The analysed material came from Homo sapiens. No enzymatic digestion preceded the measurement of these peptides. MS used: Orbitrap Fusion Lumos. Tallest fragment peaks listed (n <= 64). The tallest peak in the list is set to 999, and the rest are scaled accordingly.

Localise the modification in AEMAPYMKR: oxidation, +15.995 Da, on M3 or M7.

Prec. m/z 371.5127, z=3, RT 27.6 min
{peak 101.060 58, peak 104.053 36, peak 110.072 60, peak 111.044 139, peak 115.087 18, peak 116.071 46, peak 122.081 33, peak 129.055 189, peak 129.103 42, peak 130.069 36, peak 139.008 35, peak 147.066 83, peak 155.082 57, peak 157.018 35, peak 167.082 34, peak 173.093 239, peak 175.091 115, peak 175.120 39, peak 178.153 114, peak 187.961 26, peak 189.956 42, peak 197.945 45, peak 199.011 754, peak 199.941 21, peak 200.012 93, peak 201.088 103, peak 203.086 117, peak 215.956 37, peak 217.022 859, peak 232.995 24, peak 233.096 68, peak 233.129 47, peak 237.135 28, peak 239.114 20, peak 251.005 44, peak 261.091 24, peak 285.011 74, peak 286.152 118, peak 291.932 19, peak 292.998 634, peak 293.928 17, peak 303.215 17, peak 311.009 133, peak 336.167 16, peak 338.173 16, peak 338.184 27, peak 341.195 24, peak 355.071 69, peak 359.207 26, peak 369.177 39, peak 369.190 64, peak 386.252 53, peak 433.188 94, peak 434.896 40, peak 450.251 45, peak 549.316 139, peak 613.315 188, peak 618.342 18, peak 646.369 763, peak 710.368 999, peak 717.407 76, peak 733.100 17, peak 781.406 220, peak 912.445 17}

The modification resides on M7; written in full, AEMAPYM(ox)KR. Localization to M7 is in line with y4 at 613.315, y5 at 710.368 and y6 at 781.406; localization to M3 is not.

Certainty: 0.99
Assignments: y5 710.368 | y5-CH4SO 646.369 | a2 173.093 | y6 781.406 | y4 613.315 | y4-CH4SO 549.316 | b2 201.088 | y6-CH4SO 717.407 | y3-CH4SO 386.252 | y3 450.251 | y1 175.120 | M immonium 104.053 | y2 303.215 | y7 912.445